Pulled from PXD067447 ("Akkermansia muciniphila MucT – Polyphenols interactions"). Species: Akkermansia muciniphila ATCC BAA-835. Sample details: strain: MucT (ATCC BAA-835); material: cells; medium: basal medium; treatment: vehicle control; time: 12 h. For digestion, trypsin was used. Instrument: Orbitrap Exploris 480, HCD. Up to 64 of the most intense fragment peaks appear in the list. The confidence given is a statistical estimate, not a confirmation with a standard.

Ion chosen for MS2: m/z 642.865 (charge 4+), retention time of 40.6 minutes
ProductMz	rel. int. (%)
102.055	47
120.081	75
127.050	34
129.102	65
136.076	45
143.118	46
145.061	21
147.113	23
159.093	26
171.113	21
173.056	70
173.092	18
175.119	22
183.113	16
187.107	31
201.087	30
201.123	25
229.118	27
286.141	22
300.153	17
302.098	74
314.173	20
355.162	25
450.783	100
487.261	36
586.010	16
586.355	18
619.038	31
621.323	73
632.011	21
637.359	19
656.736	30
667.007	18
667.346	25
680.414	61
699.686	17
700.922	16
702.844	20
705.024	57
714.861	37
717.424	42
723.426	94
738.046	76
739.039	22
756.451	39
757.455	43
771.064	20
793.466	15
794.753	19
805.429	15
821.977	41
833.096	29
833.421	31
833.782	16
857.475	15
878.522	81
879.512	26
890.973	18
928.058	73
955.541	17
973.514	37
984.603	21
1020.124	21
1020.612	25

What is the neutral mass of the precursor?
By the relation M = (m/z − 1.00728) × 4, M is 2567.431 Da.

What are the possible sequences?
GDEVEAIVLEIKKEDQRVSLGIK [high]

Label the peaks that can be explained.
- 450.783: y_8 2+
- 723.426: y_19 3+
- 878.522: y_15 2+
- 302.098: b_3
- 928.058: y_16 2+
- 173.056: b_2
- 129.102: y_1-H2O
- 680.414: y_18 3+
- 102.055: imm. E
- 757.455: y_13 2+
- 821.977: y_14 2+
- 756.451: y_20 3+
- 619.038: y_16 3+
- 656.736: y_17 3+
- 147.113: y_1
- 1020.124: y_18 2+
- 145.061: a_2
- 984.603: y_17 2+
- 314.173: EAI internal
- 300.153: VEA internal
- 586.010: y_15 3+
- 700.922: y_12 2+

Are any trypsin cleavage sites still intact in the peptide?
Missed cleavages: 3; C-terminal to K12, K13 and R17.

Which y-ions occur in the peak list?
y1, y8, y12, y13, y14, y15, y16, y17, y18, y19 and y20.

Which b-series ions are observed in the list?
b2 and b3.

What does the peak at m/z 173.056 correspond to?
The signal at m/z 173.056 corresponds to b_2, namely the first 2 residues (GD), charge 1+.